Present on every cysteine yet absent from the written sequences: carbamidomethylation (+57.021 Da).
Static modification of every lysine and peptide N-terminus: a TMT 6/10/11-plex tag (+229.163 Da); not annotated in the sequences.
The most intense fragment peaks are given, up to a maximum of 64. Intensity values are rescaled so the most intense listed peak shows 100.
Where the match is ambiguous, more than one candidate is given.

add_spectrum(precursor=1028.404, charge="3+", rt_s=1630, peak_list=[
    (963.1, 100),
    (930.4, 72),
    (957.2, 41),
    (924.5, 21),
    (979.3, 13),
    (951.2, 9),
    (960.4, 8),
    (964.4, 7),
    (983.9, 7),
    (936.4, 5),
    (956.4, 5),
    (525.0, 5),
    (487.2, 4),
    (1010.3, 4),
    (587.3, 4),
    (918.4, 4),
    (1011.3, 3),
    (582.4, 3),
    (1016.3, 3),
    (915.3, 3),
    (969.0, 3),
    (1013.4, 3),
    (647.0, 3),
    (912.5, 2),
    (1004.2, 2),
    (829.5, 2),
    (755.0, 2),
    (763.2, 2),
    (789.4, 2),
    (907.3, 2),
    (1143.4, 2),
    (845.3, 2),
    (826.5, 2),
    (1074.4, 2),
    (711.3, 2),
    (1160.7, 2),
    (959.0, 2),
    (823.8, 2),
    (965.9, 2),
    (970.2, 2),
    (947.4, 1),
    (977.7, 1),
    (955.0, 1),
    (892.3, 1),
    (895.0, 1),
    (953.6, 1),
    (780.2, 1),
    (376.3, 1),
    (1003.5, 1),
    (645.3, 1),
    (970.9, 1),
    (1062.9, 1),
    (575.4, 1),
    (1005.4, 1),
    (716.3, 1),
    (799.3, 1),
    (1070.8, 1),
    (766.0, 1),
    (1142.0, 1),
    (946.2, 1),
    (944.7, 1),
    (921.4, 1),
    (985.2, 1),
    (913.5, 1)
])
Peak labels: 960.4 b6, 956.4 y14-H3PO4++, 525.0 y7++, 487.2 y2-NH3, 587.3 b3, 1013.4 y15-H3PO4++, 647.0 y9++, 829.5 y12-H2O++, 755.0 y11++
Call: ELDEEDNS[Phospho]S[Phospho]S[Phospho]SEEDRESTAQK
Confidence: 50%
Other possibilities: ELDEEDNS[Phospho]S[Phospho]SS[Phospho]EEDRESTAQK [20%]; ELDEEDNSS[Phospho]S[Phospho]S[Phospho]EEDRESTAQK [15%]; ELDEEDNS[Phospho]SS[Phospho]S[Phospho]EEDRESTAQK [5%]
Protein's organism: Homo sapiens

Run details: The material is from Homo sapiens. Conditions of this sample: strain: HEK293T; material: cells; extract: phosphopeptide enrichment (Fe-NTA); fraction: 2. The proteins underwent trypsin digestion. Instrument: Orbitrap Fusion Lumos (fragmentation by CID). Fragment m/z values are accurate only to about 0.5.